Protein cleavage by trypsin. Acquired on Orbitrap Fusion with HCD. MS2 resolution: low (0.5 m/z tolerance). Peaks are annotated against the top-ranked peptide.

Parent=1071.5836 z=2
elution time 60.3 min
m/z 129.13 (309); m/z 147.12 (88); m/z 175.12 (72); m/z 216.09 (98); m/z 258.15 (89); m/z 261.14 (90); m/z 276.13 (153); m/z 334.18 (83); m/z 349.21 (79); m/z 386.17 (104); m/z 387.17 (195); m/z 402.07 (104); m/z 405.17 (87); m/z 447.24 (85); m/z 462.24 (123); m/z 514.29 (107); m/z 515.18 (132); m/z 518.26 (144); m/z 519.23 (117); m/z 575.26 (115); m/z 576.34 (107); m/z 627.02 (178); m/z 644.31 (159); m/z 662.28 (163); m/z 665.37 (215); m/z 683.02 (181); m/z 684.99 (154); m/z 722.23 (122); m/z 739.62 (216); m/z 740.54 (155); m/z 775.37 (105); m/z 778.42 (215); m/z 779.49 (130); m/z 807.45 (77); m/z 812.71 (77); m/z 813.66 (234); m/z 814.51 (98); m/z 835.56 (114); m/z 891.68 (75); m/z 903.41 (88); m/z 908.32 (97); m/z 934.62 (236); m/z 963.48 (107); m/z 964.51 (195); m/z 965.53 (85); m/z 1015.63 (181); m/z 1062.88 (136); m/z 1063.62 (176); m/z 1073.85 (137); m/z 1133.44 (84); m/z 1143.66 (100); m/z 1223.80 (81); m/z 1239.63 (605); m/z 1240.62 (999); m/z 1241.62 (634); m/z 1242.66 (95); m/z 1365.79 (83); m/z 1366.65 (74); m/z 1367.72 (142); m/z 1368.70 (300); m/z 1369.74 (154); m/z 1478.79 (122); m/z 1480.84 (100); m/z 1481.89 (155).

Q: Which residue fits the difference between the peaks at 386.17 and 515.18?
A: Gap: 129.01 | Match: glutamate (E) | Residue mass: 129.04

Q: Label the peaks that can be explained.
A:
m/z 147.12: y1
m/z 276.13: y2
m/z 405.17: y3
m/z 518.26: y4
m/z 665.37: y5
m/z 778.42: y6
m/z 891.68: y7
m/z 1239.63: y11
m/z 1367.72: y12
m/z 1480.84: y13
m/z 386.17: b4
m/z 515.18: b5
m/z 662.28: b6
m/z 775.37: b7
m/z 903.41: b8
m/z 683.02: b13++
m/z 739.62: b14++
m/z 129.13: y1-H2O
m/z 258.15: y2-H2O
m/z 387.17: y3-H2O
m/z 644.31: b6-H2O
m/z 779.49: y6 isotope

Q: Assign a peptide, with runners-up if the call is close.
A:
  ISQGEFLKPGGHILFLEEK (confidence 0.99)

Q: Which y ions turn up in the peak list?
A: y1, y2, y3, y4, y5, y6, y7, y11, y12 and y13.

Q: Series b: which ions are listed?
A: b4, b5, b6, b7, b8, b13 and b14.

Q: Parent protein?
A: GB1/RHD3-type G domain-containing protein (Q6DCG7), residues 422 to 440.